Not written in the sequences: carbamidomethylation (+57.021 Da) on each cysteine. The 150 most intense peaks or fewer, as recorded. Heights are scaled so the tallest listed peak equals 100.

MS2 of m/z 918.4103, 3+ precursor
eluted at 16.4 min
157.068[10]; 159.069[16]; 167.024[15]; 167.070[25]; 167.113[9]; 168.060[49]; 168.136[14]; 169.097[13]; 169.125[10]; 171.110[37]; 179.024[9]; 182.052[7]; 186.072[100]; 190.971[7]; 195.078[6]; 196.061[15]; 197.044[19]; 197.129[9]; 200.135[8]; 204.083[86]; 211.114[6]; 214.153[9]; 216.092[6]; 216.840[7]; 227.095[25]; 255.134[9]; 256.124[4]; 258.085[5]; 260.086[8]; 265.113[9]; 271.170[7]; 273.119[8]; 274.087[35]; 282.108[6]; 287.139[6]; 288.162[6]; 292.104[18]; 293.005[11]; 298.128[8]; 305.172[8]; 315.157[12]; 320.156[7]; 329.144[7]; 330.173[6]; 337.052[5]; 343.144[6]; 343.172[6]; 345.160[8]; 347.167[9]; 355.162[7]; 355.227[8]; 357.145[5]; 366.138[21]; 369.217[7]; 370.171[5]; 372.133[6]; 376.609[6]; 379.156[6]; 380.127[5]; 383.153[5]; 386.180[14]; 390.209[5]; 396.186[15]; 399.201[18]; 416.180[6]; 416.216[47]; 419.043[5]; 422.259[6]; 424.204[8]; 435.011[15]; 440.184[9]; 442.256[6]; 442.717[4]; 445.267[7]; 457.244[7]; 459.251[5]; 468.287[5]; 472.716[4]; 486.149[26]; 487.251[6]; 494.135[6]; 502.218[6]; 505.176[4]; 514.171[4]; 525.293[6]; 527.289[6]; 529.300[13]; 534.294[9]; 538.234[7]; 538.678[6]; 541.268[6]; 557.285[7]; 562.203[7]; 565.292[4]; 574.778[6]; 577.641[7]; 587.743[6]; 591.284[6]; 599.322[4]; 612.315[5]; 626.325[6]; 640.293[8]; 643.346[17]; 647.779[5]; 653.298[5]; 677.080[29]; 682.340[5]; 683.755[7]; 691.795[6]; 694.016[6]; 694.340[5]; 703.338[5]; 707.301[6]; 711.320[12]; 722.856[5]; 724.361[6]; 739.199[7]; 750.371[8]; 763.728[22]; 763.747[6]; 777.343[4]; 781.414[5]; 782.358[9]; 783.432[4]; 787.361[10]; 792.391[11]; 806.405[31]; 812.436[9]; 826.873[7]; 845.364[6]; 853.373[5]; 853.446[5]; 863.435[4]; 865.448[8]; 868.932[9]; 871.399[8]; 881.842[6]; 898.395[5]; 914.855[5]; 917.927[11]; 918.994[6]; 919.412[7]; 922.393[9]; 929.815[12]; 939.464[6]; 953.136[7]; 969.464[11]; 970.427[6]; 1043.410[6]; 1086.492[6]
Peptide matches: {"TGLGGTPAHAGFNSGDETNYYNIPGSR": "very likely, 90%"}
Error: -14.0 ppm
Cleavages seen: 9 of 26
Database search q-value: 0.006
Measured neutral mass: 2752.209 Da
Order not shown by the fragments: T1-T6, P7-H9, G11-N13, S14-N19, P24-R27
Annotation: y4 at 416.216 | y5 +I at 529.300 | y6 +N at 643.346 | y7 +Y at 806.405 | y8 +Y at 969.464 | b6 at 487.251 | b9 +PAH at 792.391 | b10 +A at 863.435 | b13 2+ +GFN at 591.284 | y4-NH3 at 399.201 | y6-NH3 at 626.325 | b18-H2O 2+ at 826.873 | a6 at 459.251

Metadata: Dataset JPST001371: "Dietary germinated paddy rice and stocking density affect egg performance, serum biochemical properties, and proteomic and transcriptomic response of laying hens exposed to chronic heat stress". Biological source: Gallus gallus. Experimental condition: strain: Hy-line Brown; material: serum; heat stress: chronic cyclic 27-35 °C; method: nanoLC-MS/MS Q-TOF positive mode. Proteolytic enzyme: trypsin.